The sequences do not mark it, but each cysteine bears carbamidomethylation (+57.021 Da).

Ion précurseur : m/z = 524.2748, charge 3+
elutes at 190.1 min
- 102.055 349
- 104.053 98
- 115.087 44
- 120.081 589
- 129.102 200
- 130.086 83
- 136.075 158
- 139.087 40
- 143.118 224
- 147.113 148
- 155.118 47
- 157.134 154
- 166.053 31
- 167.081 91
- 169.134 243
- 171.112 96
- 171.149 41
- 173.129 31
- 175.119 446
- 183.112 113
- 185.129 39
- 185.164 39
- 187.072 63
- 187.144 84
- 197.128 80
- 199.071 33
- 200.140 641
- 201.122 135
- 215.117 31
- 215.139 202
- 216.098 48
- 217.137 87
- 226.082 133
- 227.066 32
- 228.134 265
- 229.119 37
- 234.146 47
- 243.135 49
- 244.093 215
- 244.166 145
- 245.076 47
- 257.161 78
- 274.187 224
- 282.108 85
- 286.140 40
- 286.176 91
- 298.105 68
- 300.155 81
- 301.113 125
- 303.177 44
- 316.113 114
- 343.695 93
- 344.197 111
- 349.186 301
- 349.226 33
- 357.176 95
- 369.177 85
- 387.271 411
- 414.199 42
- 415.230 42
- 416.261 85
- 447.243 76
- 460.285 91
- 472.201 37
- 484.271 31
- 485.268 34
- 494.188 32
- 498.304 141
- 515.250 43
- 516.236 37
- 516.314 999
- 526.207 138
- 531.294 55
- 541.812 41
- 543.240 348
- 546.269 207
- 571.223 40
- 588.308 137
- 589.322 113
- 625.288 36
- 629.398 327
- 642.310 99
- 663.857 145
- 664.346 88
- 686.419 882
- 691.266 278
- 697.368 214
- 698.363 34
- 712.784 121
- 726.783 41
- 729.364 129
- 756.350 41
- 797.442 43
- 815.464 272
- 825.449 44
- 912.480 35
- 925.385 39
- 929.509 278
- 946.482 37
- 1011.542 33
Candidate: NLEDAVNEGLEIVR, probability 99%
Chemical formula: C66H111N19O25; Calculated monoisotopic mass: 1569.7999 Da; Protein match: Guanylyl cyclase C (GUCY2C, P25092); Precursor neutral mass: 1569.803 Da; Residues the ladder does not order: N1-L2
Peak assignments: y1+ (175.119), y2+ (274.187), y3+ (387.271), y4+ (516.314), y5+ (629.398), y6+ (686.419), y7+ (815.464), y8+ (929.509), b2+ (228.134), b3+ (357.176), b4+ (472.201), b5+ (543.240), b6+ (642.310), b7+ (756.350), y2-NH3+ (257.161), y4-H2O+ (498.304), y8-NH3+ (912.480), y9-NH3+ (1011.542), b6-NH3+ (625.288), b9-NH3+ (925.385), a2+ (200.140), int. AV-CO (143.118), int. AV (171.112), int. DA (187.072), int. LE-CO (215.139), int. NE-CO (216.098), int. NE-H2O (226.082), int. ED-H2O (227.066), int. LE (243.135), int. NE (244.093), int. ED (245.076), int. DAV (286.140), int. EDA-H2O (298.105), int. EGL (300.155), int. NEG (301.113), int. EDA (316.113), int. AVNE (414.199), Imm-E (102.055)

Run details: The sample was taken from Homo sapiens. Conditions of this sample: material: colorectal tissue, microdissected cells (FFPE); clinical group: cancer. The peptides result from digestion with trypsin. Fragmentation | HCD.